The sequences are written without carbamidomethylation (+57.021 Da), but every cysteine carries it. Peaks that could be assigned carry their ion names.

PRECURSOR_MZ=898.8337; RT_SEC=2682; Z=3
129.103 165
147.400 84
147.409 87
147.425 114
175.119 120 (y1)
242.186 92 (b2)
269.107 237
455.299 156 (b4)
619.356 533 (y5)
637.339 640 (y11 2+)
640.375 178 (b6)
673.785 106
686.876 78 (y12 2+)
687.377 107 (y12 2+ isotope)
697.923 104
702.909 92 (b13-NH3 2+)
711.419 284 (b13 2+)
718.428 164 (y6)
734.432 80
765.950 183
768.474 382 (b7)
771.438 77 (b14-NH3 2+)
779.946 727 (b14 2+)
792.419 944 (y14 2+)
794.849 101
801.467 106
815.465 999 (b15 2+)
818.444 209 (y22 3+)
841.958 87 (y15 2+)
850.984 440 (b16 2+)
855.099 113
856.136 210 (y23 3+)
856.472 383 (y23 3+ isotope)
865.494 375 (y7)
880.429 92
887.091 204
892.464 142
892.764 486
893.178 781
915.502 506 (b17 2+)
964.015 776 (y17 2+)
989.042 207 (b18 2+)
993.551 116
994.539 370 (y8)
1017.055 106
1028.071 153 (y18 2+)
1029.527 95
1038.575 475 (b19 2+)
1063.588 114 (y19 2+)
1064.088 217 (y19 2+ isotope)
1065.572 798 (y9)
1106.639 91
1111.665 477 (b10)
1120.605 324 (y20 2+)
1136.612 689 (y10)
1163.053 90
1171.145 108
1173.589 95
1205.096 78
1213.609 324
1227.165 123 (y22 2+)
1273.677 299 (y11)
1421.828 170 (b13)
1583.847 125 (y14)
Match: KLNVNAKPFVPNVHAAEFVPSFLR (0.99)
Mass error: -0.5 ppm; Explained intensity: 75%; Order not shown by the fragments: N3-V4, P8-F9, P11-N12, P20-L23

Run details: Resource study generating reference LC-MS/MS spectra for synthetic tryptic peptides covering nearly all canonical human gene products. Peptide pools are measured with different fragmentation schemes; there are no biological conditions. The sample: run type: standard. Fragmentation was done with HCD. These are synthetic peptides, not a digest.